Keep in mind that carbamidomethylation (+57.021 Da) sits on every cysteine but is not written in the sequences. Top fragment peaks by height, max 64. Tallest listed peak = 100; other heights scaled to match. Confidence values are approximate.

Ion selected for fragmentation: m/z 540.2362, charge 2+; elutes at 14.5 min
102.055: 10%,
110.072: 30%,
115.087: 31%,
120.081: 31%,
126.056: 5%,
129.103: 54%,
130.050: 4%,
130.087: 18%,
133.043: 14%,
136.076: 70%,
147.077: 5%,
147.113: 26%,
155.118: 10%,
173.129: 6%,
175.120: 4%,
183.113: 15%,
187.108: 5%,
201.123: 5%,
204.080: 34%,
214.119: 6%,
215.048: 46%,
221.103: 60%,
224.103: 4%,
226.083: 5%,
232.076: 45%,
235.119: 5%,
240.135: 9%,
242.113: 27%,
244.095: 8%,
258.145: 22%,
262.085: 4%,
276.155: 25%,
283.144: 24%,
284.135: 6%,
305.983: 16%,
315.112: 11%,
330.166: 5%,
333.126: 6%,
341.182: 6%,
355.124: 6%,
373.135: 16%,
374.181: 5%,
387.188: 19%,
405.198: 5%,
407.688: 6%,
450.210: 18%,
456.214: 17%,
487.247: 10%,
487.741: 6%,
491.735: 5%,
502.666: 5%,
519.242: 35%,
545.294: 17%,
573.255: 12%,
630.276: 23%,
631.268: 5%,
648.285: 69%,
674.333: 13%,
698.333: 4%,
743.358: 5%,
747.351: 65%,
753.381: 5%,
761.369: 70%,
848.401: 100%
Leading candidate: ACTVENEEK
Est. probability: 99%
Molecular formula: C42H70N12O19S | Explained intensity: 52% | Bond coverage: 7 of 8 | Observed mass: 1078.458 Da | Stretches of unproven order: A1-C2
Ion assignments: {"y1": 147.113, "y2": 276.155, "y3": 405.198, "y4": 519.242, "y5": 648.285, "y6": 747.351, "y6(2+)": 374.181, "y7": 848.401, "b2": 232.076, "b3": 333.126, "y1-18": 129.103, "y1-17": 130.087, "y2-18": 258.145, "y3-18": 387.188, "y5-18": 630.276, "b3-18": 315.112, "a2": 204.080, "internal TV-28": 173.129, "internal TV-18": 183.113, "internal TV": 201.123, "internal EN-18": 226.083, "internal EN": 244.095, "internal CT": 262.085, "internal TVE": 330.166, "internal ENE-18": 355.124, "internal ENE": 373.135, "imm(E)": 102.055, "imm(C(cam))": 133.043}

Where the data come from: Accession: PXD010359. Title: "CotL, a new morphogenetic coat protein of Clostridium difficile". The biological material was derived from Clostridioides difficile 630. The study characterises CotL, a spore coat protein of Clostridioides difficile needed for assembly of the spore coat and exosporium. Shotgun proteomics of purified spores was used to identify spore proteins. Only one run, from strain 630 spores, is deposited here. Experimental condition: strain: 630; material: spores; extract: total spore proteins, urea 8 M. The proteins were cleaved with trypsin. Fragmentation was carried out by HCD, with Q Exactive HF as the instrument.